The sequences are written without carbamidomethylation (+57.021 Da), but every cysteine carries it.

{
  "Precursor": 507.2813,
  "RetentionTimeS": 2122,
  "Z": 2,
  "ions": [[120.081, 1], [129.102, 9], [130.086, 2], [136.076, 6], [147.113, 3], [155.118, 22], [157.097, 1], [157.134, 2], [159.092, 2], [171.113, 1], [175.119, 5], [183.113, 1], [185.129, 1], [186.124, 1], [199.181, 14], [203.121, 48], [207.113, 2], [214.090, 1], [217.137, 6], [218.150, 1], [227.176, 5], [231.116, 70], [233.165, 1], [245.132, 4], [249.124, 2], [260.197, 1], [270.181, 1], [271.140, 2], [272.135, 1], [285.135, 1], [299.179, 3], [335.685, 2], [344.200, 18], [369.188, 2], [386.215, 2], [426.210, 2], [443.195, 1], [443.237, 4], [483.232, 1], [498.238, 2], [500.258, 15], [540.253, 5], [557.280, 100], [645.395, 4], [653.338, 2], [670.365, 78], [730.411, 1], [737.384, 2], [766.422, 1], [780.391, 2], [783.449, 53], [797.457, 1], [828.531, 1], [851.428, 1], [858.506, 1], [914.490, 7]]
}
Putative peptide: VMIIGGGPNR 99%
Modifications: none
Error: -0.7 ppm
Explained intensity: 84%
Bonds covered: 8 of 9
From protein: Carbamoyl phosphate synthase large chain (carB, A0AA86E1A4)
Measured neutral mass: 1012.548 Da
Annotation:
ion	m/z
y1	175.119
y3	386.215
y4	443.237
y5	500.258
y6	557.280
y7	670.365
y7 2+	335.685
y8	783.449
y9	914.490
b2	231.116
b3	344.200
y2-NH3	272.135
y3-NH3	369.188
y4-NH3	426.210
y5-NH3	483.232
y6-NH3	540.253
y7-NH3	653.338
y8-NH3	766.422
a2	203.121
IG internal	171.113
II-CO internal	199.181
MI-CO internal	217.137
II internal	227.176
MI internal	245.132
Probable co-eluting peptide: GVNVGGVITAK (2+, m/z 507.80): y1 147.113, b2 157.097, y2 218.150, b3 271.140, y7 645.395, b9 797.457, y9 858.506

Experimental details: Organisms in this study: Sulfurospirillum multivorans and Sulfurospirillum cavolei NBRC 109482. The sample: material: cells; extract: crude extract, short SDS gel cleanup. The enzyme used for digestion was trypsin. Note that the data were acquired on Orbitrap Fusion with HCD fragmentation.